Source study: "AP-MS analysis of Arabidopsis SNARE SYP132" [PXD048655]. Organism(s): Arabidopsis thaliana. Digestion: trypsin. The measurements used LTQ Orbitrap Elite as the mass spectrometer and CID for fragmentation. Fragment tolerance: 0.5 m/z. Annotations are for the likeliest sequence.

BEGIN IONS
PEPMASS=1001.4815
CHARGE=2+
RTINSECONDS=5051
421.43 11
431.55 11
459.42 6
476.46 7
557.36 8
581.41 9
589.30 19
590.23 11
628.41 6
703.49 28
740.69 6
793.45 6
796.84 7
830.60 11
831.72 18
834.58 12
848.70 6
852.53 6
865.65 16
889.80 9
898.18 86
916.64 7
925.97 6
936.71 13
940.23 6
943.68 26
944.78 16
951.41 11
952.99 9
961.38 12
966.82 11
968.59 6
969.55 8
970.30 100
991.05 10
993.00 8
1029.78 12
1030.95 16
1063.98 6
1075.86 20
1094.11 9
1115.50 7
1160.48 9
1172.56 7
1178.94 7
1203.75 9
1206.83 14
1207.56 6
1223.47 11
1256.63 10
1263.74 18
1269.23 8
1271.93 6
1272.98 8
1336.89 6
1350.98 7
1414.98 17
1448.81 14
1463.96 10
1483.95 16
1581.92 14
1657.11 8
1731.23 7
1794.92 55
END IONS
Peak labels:
476.46,y4
589.30,y5 +L
830.60,y7 +QI
943.68,y8 +L
1581.92,y13
421.43,b4
1172.56,b10
459.42,y4-NH3
1203.75,y10-H2O
944.78,y8 isotope
Possible identities:
1. AHPDVFNM[Oxidation]MLQILEDGR 0.50
2. AHPDVFNMM[Oxidation]LQILEDGR 0.40
Neutral mass: 2000.948 Da